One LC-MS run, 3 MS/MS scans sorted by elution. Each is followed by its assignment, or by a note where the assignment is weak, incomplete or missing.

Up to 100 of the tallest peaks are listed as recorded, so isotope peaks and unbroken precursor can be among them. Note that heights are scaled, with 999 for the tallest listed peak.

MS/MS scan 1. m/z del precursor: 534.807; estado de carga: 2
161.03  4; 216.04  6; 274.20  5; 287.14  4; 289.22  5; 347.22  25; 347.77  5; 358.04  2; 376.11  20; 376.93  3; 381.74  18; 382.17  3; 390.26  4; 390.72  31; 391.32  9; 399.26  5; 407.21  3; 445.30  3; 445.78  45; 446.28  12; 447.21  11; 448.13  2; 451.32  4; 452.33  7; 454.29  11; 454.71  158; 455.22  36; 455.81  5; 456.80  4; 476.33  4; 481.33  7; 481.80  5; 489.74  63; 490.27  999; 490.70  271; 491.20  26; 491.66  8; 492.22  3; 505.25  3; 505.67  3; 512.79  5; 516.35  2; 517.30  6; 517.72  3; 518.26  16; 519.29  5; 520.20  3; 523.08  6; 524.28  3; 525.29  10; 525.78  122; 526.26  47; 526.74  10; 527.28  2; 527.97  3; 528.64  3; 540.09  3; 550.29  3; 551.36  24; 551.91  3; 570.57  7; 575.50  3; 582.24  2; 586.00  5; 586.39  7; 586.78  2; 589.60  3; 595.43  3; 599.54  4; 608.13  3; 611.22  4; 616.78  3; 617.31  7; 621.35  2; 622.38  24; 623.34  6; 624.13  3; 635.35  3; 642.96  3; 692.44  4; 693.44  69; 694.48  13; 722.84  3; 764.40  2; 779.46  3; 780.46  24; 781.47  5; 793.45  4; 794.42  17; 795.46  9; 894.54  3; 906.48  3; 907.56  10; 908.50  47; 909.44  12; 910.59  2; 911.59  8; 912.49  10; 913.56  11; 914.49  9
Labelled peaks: 551.36 is b2 +(+304.21)-FV | 622.38 is b3 +A | 693.44 is b4 +A | 780.46 is b5 +S | 908.50 is b6 +Q | 525.78 is p-H2O^2+ | 623.34 is b3 M+1 | 694.48 is b4 M+1 | 781.47 is b5 M+1 | 909.44 is b6 M+1
Possible peptides: {"(+304.21)-FVAASQAA": "fairly confident, 90%"}
Modifications: a TMTpro tag on the N-terminus
Calculated mass: 1067.5936 Da
Bond coverage: 5 of 7
Order not fixed by the main ion series: F1-V2

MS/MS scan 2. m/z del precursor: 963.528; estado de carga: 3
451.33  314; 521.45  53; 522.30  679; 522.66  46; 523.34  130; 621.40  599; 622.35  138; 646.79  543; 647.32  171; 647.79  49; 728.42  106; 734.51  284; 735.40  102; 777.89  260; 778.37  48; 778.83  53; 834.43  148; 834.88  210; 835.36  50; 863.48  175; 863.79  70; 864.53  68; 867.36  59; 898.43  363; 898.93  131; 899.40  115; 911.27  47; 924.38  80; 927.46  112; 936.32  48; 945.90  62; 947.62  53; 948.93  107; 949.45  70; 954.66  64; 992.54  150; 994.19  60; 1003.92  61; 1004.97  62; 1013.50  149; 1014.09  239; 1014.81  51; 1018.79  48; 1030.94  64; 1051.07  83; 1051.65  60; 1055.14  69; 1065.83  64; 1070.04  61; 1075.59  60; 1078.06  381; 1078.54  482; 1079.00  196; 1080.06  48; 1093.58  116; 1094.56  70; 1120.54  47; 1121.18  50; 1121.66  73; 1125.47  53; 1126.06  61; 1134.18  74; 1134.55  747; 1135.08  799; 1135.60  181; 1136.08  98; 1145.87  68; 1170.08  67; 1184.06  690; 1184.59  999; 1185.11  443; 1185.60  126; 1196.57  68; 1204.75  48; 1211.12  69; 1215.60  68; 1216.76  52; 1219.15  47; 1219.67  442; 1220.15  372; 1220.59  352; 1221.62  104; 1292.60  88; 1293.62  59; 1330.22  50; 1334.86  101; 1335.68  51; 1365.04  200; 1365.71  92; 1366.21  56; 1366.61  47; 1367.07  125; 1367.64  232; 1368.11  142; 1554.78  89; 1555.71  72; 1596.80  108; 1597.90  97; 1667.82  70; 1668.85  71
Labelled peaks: 451.33 is y1 +K(+304.21) | 522.30 is y2 +A | 621.40 is y3 +V | 734.51 is y4 +L | 863.48 is y5 +E | 992.54 is y6 +E | 1093.58 is y7 +T | 1334.86 is y9 +LQ | 1596.80 is y11 +YV | 1014.09 is y15^2+ | 949.45 is b7 | 1292.60 is b10 +QTN | 646.79 is b10^2+ | 728.42 is b11^2+ +Y | 1554.78 is b12 +V | 777.89 is b12^2+ | 1667.82 is b13 +L | 834.88 is b13^2+ | 898.43 is b14^2+ +Q | 948.93 is b15^2+ +T | 1013.50 is b16^2+ +E | 1078.06 is b17^2+ +E | 1134.55 is b18^2+ +L | 1184.59 is b19^2+ +V | 1219.67 is b20^2+ +A | 1075.59 is y7-H2O | 1204.75 is y8-NH3 | 622.35 is y3 M+1 | 735.40 is y4 M+1 | 1094.56 is y7 M+1 | 1293.62 is b10 M+1 | 1335.68 is y9 M+1 | 1555.71 is b12 M+1 | 1597.90 is y11 M+1 | 1668.85 is b13 M+1
Possible peptides: {"(+304.21)-GR(+0.98)TQGGSQTNYVLQTEELVAK(+304.21)": "leaning, 65%", "(+304.21)-GRTQ(+0.98)GGSQTNYVLQTEELVAK(+304.21)": "doubtful, 20%"}

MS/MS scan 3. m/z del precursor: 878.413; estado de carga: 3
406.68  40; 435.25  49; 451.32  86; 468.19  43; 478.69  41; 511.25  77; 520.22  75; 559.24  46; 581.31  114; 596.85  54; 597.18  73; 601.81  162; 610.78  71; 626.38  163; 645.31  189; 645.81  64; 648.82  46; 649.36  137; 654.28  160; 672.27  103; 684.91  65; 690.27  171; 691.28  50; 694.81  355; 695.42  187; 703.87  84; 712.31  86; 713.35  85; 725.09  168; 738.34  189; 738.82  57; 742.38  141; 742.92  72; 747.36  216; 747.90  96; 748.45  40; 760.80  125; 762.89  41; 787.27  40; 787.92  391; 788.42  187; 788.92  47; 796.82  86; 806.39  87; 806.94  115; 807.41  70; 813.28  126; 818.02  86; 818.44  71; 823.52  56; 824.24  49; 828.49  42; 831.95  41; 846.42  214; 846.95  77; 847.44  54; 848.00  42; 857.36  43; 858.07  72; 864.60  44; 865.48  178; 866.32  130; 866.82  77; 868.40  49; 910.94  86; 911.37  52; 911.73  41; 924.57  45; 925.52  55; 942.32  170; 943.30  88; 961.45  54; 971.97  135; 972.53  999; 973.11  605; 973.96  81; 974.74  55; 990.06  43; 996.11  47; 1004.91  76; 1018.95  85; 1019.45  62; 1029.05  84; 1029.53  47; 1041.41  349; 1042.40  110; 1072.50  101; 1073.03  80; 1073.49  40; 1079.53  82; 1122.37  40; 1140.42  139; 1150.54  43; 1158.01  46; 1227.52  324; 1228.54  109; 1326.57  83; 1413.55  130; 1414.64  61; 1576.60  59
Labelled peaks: 597.18 is y4 | 712.31 is y5 +D | 813.28 is y6 +T | 942.32 is y7 +E | 1041.41 is y8 +V | 1140.42 is y9 +V | 1227.52 is y10 +S | 1326.57 is y11 +V | 1413.55 is y12 +S | 1576.60 is y13 +Y | 1073.03 is y18^2+ | 626.38 is b3 +(+304.21)-SPH | 406.68 is b4^2+ +W | 435.25 is b5^2+ +G | 478.69 is b6^2+ +S | 610.78 is b8^2+ +TY | 654.28 is b9^2+ +S | 703.87 is b10^2+ +V | 747.36 is b11^2+ +S | 796.82 is b12^2+ +V | 846.42 is b13^2+ +V | 910.94 is b14^2+ +E | 961.45 is b15^2+ +T | 1018.95 is b16^2+ +D | 1158.01 is b18^2+ +YD | 694.81 is b10-H2O^2+ | 738.34 is b11-H2O^2+ | 787.92 is b12-H2O^2+ | 1029.53 is a7 | 943.30 is y7 M+1 | 1042.40 is y8 M+1 | 1228.54 is y10 M+1 | 1414.64 is y12 M+1
Possible peptides: {"(+304.21)-SPHWGSTYSVSVVETDYDHY": "confident, 99%"}
Modifications: a TMTpro tag on the N-terminus
Calculated mass: 2632.2043 Da
Bond coverage: 16 of 19
Order not fixed by the main ion series: S1-P2, Y17-D18, H19-Y20

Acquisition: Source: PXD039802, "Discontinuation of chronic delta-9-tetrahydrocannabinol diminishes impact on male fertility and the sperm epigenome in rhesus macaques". Sample organism: Macaca mulatta. Adult male rhesus macaques consumed daily THC edibles with stepwise dose increases, then stopped THC; each animal served as its own control. Seminal fluid was sampled before THC, at moderate and heavy THC doses, and after discontinuation, and compared by TMT quantitative proteomics. Conditions of this sample: run type: fraction series; material: seminal fluid; mixed conditions: pre-THC, moderate THC, heavy THC and post-discontinuation samples plus pooled reference. Digested with trypsin. Instrument of acquisition: Orbitrap Fusion. Expect fragment mass errors of up to 0.5 m/z.